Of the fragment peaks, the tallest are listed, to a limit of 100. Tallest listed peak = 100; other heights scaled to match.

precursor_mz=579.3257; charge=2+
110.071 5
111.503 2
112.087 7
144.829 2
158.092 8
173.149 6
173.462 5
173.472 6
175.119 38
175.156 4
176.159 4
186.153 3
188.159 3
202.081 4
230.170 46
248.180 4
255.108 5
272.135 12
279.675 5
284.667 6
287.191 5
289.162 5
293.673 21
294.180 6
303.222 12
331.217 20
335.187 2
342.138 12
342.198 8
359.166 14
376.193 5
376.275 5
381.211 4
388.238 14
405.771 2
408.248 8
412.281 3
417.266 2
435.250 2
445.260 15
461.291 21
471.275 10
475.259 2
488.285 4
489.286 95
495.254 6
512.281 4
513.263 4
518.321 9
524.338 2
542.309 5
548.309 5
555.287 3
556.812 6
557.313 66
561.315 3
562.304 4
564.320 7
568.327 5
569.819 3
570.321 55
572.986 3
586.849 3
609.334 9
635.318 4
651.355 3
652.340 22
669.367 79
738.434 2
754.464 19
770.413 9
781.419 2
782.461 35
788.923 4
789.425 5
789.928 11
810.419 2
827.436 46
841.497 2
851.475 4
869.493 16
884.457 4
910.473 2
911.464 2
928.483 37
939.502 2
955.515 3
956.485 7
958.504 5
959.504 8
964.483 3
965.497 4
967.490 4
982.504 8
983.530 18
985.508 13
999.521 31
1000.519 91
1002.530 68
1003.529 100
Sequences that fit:
#1 (+229.16)-TGTPPVSNR, 99%
Modifications: a TMT 6/10/11-plex tag on the N-terminus; Molecular formula: C46[13C]4H85N14[15N]O16; Backbone bonds with an ion: 7 of 8; Residues the ladder does not order: none
Interpreted peaks: 489.29: b3, 669.37: y6, 570.32: p-H2O²⁺, 230.17: tag ion, 827.44: y8, 175.12: y1, 782.46: b6, 652.34: y6-NH3, 461.29: a3, 331.22: b1, 754.46: a6, 983.53: b8, 869.49: b7, 388.24: b2, 359.17: y3-NH3, 272.14: y2-NH3, 303.22: a1, 471.28: b3-H2O, 770.41: y7, 158.09: y1-NH3, 112.09: immonium R-NH3, 495.25: int PPVSN, 294.18: int PPV, 289.16: y2, 568.33: b4-H2O, 376.19: y3, 851.48: b7-H2O, 202.08: int SN, 381.21: int PPVS, 651.36: y6-H2O, 555.29: y5-NH3, 475.26: y4, 841.50: a7, 335.19: y6²⁺

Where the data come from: Sample species: Thermochaetoides thermophila. The enzyme used for digestion was trypsin. For these measurements the instrument was Q Exactive Plus and fragmentation was done by HCD.